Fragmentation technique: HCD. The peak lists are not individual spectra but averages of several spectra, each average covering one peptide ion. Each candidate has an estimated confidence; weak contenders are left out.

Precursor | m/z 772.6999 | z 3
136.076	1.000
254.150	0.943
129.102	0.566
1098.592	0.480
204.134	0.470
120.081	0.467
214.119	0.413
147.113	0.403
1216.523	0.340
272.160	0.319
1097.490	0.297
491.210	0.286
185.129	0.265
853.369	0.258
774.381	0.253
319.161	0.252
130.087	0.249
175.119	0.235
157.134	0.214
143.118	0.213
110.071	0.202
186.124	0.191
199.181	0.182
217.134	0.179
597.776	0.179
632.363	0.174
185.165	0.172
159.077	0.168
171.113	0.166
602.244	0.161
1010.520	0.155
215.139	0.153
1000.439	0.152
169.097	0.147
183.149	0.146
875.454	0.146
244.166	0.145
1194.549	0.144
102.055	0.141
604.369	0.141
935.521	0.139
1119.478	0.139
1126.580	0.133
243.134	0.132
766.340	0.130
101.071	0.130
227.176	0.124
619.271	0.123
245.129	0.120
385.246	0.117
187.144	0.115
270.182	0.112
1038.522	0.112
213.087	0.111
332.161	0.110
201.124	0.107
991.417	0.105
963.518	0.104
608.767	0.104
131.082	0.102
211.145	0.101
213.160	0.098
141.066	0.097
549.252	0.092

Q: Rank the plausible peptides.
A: GTLLVGMEGTYPPFSFQGDDGK
Assignment confidence: 99%

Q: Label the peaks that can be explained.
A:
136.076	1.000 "Imm-Y"
254.150	0.943 "b3-H2O+"
129.102	0.566 "y1-H2O+"
1098.592	0.480 "?"
204.134	0.470 "y2+"
120.081	0.467 "Imm-F"
214.119	0.413 "?"
147.113	0.403 "y1+"
1216.523	0.340 "?"
272.160	0.319 "b3+"
1097.490	0.297 "y10+"
491.210	0.286 "y5+"
185.129	0.265 "?"
853.369	0.258 "y8+"
774.381	0.253 "?"
319.161	0.252 "y3+"
130.087	0.249 "y1-NH3+"
175.119	0.235 "?"
157.134	0.214 "?"
143.118	0.213 "?"
110.071	0.202 "?"
186.124	0.191 "y2-H2O+"
199.181	0.182 "int(LL-CO)"
217.134	0.179 "int(PF-CO)"
597.776	0.179 "y11++"
632.363	0.174 "?"
185.165	0.172 "int(LV-CO)"
159.077	0.168 "b2+"
171.113	0.166 "?"
602.244	0.161 "y6-NH3+"
1010.520	0.155 "?"
215.139	0.153 "int(TL)"
1000.439	0.152 "y9+"
169.097	0.147 "?"
183.149	0.146 "?"
875.454	0.146 "?"
244.166	0.145 "a3+"
1194.549	0.144 "y11+"
102.055	0.141 "Imm-E"
604.369	0.141 "?"
935.521	0.139 "?"
1119.478	0.139 "?"
1126.580	0.133 "?"
243.134	0.132 "?"
766.340	0.130 "y7+"
101.071	0.130 "Imm-Q"
227.176	0.124 "int(LL)"
619.271	0.123 "y6+"
245.129	0.120 "int(PF)"
385.246	0.117 "b4+"
187.144	0.115 "int(TL-CO)"
270.182	0.112 "int(LVG)"
1038.522	0.112 "?"
213.087	0.111 "?"
332.161	0.110 "int(PFS)"
201.124	0.107 "?"
991.417	0.105 "?"
963.518	0.104 "?"
608.767	0.104 "?"
131.082	0.102 "a2+"
211.145	0.101 "?"
213.160	0.098 "int(LV)"
141.066	0.097 "b2-H2O+"
549.252	0.092 "y10++"

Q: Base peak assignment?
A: The ion at m/z 136.076 is Imm-Y, corresponding to the immonium ion of tyrosine.

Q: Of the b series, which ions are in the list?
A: b2, b3 and b4.